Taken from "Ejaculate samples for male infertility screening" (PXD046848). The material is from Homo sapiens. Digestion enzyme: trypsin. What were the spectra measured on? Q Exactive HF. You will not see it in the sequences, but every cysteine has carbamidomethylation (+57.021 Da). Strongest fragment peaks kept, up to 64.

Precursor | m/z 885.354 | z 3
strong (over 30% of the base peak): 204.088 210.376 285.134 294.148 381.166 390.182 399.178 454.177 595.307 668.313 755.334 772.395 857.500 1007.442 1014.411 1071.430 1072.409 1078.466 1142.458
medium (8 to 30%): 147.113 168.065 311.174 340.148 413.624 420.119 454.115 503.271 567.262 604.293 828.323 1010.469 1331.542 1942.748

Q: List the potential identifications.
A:
* HFNPVCGSDM(+15.99)STYANECTLCM(+15.99)K | 0.99

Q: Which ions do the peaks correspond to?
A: 147.113 y1 | 285.134 b2 | 294.148 y2 | 311.174 int NPV | 381.166 b3-H2O | 390.182 y3-CH4SO | 399.178 b3 | 420.119 int CGSD | 454.177 y3 | 567.262 y4 | 595.307 b5 | 668.313 y5 | 755.334 b6 | 1014.411 b9 | 1071.430 y8 | 1078.466 y9-CH4SO | 1142.458 y9

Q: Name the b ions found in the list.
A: b2, b3, b5, b6 and b9.

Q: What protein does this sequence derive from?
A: Serine protease inhibitor Kazal-type 2 (SPINK2, P20155), residues 47 to 68.

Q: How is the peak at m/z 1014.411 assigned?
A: The peak at m/z 1014.411 comes from b9, that is, the first 9 residues (HFNPVCGSD), charge 1+.

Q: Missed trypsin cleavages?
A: There are none.